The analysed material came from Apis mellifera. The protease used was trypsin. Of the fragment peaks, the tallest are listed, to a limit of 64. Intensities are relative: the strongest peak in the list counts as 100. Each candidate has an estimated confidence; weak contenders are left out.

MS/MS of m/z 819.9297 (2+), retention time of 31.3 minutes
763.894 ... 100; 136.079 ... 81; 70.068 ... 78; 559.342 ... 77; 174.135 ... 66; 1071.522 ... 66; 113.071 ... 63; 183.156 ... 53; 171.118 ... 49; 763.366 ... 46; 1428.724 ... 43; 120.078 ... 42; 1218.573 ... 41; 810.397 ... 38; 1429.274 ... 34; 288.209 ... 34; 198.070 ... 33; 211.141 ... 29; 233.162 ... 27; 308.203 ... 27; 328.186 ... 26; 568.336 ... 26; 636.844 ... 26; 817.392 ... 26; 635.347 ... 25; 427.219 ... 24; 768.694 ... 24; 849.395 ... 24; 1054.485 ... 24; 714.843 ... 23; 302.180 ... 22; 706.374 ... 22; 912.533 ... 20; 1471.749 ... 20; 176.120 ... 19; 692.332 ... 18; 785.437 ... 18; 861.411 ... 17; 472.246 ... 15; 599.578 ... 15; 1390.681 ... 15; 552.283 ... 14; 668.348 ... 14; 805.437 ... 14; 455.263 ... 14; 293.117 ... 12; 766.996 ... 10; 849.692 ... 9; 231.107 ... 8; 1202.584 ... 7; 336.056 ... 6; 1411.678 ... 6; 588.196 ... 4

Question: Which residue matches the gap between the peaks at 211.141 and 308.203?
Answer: The difference is 97.062, which corresponds to proline (P), residue mass 97.053.

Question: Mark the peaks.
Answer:
| m/z | ion |
|---|---|
| 288.209 | y2 +LR |
| 810.397 | y6 |
| 1071.522 | y8 +NF |
| 1218.573 | y9 +F |
| 1428.724 | y11 +PL |
| 714.843 | y11++ |
| 763.366 | y12++ +P |
| 211.141 | b2 +LP |
| 308.203 | b3 +P |
| 568.336 | b5 +LF |
| 692.332 | y5-NH3 |
| 1054.485 | y8-NH3 |
| 1411.678 | y11-NH3 |
| 706.374 | y11-NH3++ |
| 912.533 | b8-H2O |
| 183.156 | a2 |
| 455.263 | internal-PPLF |
| 472.246 | internal-PLFN |
| 120.078 | immonium F |

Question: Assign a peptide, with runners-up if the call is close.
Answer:
  LPPLFNFTEYELR [99%]